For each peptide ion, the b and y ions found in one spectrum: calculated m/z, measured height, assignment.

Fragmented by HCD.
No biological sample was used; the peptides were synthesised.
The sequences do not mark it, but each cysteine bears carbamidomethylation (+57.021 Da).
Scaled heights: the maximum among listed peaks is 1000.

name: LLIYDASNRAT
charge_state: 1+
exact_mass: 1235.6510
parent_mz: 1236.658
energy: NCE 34
mz: [227.175, 340.259, 347.204, 461.247, 503.323, 548.279, 618.350, 619.316, 689.387, 734.343, 776.419, 897.406, 1010.490, 1046.563, 1117.600]
intensity: [280, 100, 50, 40, 20, 60, 50, 1000, 20, 50, 20, 30, 30, 220, 60]
ann: ["b2", "b3", "y3", "y4", "b4", "y5", "b5", "y6", "b6", "y7", "b7", "y8", "y9", "b9", "b10"]

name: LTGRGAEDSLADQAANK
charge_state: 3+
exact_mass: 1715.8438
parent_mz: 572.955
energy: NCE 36
mz: [147.113, 215.139, 243.145, 261.156, 332.193, 400.698, 403.230, 428.262, 444.215, 531.289, 556.320, 646.315, 685.363, 717.353, 751.863, 800.390, 802.387, 830.437, 887.422, 917.469, 1000.506, 1032.496, 1071.543, 1186.570]
intensity: [120, 80, 40, 410, 290, 40, 300, 20, 90, 270, 70, 590, 160, 940, 50, 770, 90, 110, 1000, 50, 140, 20, 50, 40]
ann: ["y1", "b2", "b5++", "y2", "y3", "b8++", "y4", "b4", "b9++", "y5", "b6", "y6", "b7", "y7", "y15++", "b8", "y16++", "y8", "b9", "y9", "b10", "y10", "b11", "b12"]

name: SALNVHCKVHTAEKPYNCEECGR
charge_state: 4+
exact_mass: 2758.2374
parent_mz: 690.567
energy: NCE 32
mz: [159.076, 272.160, 386.203, 392.171, 485.272, 521.214, 573.795, 584.247, 592.727, 624.319, 650.256, 713.312, 756.814, 758.998, 788.407, 792.021, 807.338, 810.287, 830.035, 862.383, 867.730, 875.867, 910.456, 924.330, 989.449, 1069.464, 1137.994, 1184.446]
intensity: [592, 434, 368, 132, 224, 434, 211, 303, 316, 132, 395, 382, 250, 1000, 171, 342, 592, 553, 645, 263, 500, 487, 211, 303, 171, 184, 158, 974]
ann: ["b2", "b3", "b4", "y3", "b5", "y4", "b10++", "y14+++", "y9++", "b11++", "y5", "y17+++", "y12++", "y18+++", "b14++", "y19+++", "y13++", "y6", "y20+++", "b22+++", "y21+++", "y14++", "b8", "y7", "y16++", "y17++", "y18++", "y9"]

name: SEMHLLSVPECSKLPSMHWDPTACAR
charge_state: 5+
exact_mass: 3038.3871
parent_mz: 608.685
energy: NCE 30
mz: [175.119, 217.082, 246.156, 338.166, 399.694, 406.187, 477.224, 485.181, 557.248, 562.276, 570.285, 578.271, 586.280, 598.265, 622.769, 639.624, 666.285, 675.324, 682.638, 711.349, 714.811, 714.989, 771.353, 777.022, 790.351, 798.381, 814.717, 835.401, 852.412, 878.917, 897.450, 898.440, 958.932, 976.431, 1071.979, 1113.489, 1428.615]
intensity: [77, 115, 13, 115, 38, 115, 167, 205, 141, 13, 218, 77, 26, 295, 51, 64, 26, 1000, 38, 231, 321, 744, 115, 26, 282, 308, 13, 77, 26, 77, 38, 26, 90, 269, 64, 51, 51]
ann: ["y1", "b2", "y2", "y6++", "b7++", "y3", "y4", "b4", "y9++", "b10++", "b15+++", "y5", "y15+++", "b5", "y10++", "y16+++", "y11++", "y6", "y17+++", "b6", "y12++", "y18+++", "y13++", "y20+++", "y7", "b7", "y21+++", "y14++", "y22+++", "y15++", "b8", "b16++", "y16++", "y8", "y18++", "y9", "y12"]

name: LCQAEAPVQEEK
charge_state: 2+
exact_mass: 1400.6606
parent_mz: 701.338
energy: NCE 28
mz: [147.113, 274.122, 276.155, 402.181, 405.198, 473.218, 533.257, 564.780, 602.260, 632.325, 644.796, 673.297, 729.378, 800.415, 869.419, 929.457, 997.477, 1000.495, 1126.520, 1128.553]
intensity: [80, 700, 90, 270, 150, 160, 200, 60, 80, 20, 220, 150, 1000, 630, 30, 550, 20, 750, 20, 530]
ann: ["y1", "b2", "y2", "b3", "y3", "b4", "y4", "y10++", "b5", "y5", "y11++", "b6", "y6", "y7", "b8", "y8", "b9", "y9", "b10", "y10"]

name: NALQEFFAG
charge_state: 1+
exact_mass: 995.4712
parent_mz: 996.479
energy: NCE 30
mz: [186.087, 294.145, 299.171, 427.230, 556.273, 703.341, 850.409]
intensity: [510, 100, 1000, 360, 570, 160, 60]
ann: ["b2", "y3", "b3", "b4", "b5", "b6", "b7"]

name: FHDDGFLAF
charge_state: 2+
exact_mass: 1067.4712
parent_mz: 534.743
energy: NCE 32
mz: [166.086, 237.123, 285.135, 400.162, 515.188, 572.210, 719.278, 832.362, 903.400]
intensity: [1000, 300, 120, 60, 30, 140, 800, 450, 160]
ann: ["y1", "y2", "b2", "b3", "b4", "b5", "b6", "b7", "b8"]